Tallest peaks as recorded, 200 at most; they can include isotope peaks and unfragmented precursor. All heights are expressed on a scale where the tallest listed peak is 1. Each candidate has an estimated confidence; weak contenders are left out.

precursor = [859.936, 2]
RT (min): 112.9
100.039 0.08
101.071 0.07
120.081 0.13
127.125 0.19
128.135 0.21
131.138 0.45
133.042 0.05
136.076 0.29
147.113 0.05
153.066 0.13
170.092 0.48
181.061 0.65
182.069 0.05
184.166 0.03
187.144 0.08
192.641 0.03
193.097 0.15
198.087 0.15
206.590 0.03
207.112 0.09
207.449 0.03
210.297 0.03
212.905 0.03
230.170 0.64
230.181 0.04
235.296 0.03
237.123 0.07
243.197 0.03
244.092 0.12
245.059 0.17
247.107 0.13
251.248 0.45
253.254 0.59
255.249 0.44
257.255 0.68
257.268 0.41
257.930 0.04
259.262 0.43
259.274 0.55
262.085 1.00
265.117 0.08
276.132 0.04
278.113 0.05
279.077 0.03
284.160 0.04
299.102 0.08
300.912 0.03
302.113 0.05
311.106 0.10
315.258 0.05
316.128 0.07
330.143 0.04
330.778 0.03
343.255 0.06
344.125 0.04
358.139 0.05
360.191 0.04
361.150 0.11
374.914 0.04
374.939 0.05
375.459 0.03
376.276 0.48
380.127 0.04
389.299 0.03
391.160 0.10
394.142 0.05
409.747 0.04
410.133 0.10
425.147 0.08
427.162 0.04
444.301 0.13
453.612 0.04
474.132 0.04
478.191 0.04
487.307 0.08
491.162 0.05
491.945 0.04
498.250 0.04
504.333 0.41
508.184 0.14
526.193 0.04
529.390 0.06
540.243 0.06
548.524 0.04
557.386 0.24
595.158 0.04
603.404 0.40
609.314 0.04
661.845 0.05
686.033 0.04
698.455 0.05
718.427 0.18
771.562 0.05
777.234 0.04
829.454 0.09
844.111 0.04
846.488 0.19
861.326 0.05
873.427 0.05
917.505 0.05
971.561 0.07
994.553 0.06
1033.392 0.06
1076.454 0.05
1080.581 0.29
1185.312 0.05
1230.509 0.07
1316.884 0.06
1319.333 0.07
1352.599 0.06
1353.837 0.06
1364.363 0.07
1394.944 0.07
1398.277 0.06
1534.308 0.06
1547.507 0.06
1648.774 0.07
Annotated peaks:
- y1, 376.276
- y2, 504.333
- y3, 603.404
- y4, 718.427
- y5, 846.488
- y7, 1080.581
- b2, 262.085
- b3, 425.147
- b4, 526.193
- y2-NH3, 487.307
- y5-NH3, 829.454
- b2-CH4SO, 198.087
- b2-NH3, 245.059
- b3-CH4SO, 361.150
- b4-H2O, 508.184
- internal FQD, 391.160
- internal SFQD, 478.191
- imm(Q), 101.071
- imm(F), 120.081
- imm(Y), 136.076
- intact tag, 230.170
- tag reporter, 127.125
- tag reporter, 128.135
- tag reporter, 131.138
Ranking: {"NM(+15.99)YTISFQDVQK(+229.16)": 0.99}
PTMs: oxidation on M2 and a TMT 6/10/11-plex tag on K12
Elemental formula: C73[13C]4H120N17[15N]O24S
Calculated monoisotopic mass: 1717.8548 Da
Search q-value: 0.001
From protein: Transglutaminase-like domain-containing protein (MGAL_10B086807, A0A8B6H439)
Species: Mytilus galloprovincialis
Measured neutral mass: 1717.857 Da
Residues whose order the peaks leave open: N1-M2, S6-F7

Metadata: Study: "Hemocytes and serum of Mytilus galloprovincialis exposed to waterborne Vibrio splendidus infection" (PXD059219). Organism: Mytilus galloprovincialis. Recorded for this sample: run type: fraction series; material: hemocytes; tmt mix: 5 control and 5 Vibrio splendidus infected pools; fraction: high pH fraction 4. Protease: trypsin. Note that the instrument was LTQ Orbitrap Elite.